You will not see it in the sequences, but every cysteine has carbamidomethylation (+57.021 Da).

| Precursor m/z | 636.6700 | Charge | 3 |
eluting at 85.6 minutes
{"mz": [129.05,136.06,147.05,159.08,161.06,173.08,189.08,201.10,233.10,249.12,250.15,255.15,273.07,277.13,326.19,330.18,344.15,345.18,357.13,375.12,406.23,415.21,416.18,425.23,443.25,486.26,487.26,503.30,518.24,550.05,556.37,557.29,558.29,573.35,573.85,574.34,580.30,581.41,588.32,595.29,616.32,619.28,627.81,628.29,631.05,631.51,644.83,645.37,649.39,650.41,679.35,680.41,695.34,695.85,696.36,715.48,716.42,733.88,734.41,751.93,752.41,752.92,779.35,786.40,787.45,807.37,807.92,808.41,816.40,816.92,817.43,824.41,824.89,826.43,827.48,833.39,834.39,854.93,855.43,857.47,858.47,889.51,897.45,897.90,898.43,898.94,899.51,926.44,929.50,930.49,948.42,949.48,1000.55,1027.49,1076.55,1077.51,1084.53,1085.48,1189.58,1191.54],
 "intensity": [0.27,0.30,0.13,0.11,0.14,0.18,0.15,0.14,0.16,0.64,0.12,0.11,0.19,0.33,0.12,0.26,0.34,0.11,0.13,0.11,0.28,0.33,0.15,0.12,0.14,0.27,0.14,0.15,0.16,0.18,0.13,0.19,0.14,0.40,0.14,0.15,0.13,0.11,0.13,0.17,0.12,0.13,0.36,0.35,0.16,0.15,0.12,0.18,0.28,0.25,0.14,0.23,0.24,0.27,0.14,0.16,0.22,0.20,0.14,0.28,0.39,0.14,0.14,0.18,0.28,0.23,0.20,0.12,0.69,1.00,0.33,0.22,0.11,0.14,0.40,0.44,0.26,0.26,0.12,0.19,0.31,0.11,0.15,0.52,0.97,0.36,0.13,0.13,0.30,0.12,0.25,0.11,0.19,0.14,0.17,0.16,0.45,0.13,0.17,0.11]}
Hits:
  IYELTVLKDPYTGMHK: near certain
Elemental formula: C88H138N20O25S; Theoretical neutral mass: 1906.9863 Da; Backbone bonds with an ion: 12 of 15; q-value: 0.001; Species: Homo sapiens; Order not shown by the fragments: P10-Y11, T12-G13, M14-H15
Peak assignments: y1 = 147.05, y3 = 415.21, y5 = 573.35, y7 = 833.39, y8 = 948.42, y9 = 1076.55, y10 = 1189.58, y10^2+ = 595.29, y11^2+ = 644.83, y12^2+ = 695.85, y13^2+ = 751.93, y14^2+ = 816.92, y15^2+ = 898.43, b2 = 277.13, b3 = 406.23, y1-18 = 129.05, a2 = 249.12, immonium Y = 136.06, y7 iso1 = 834.39, y8 iso1 = 949.48

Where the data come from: The sample was sourced from Homo sapiens. Enzymatic digestion was performed using trypsin. Fragmentation by HCD; spectra measured on Orbitrap Fusion Lumos. MS2 resolution: low (0.5 m/z tolerance).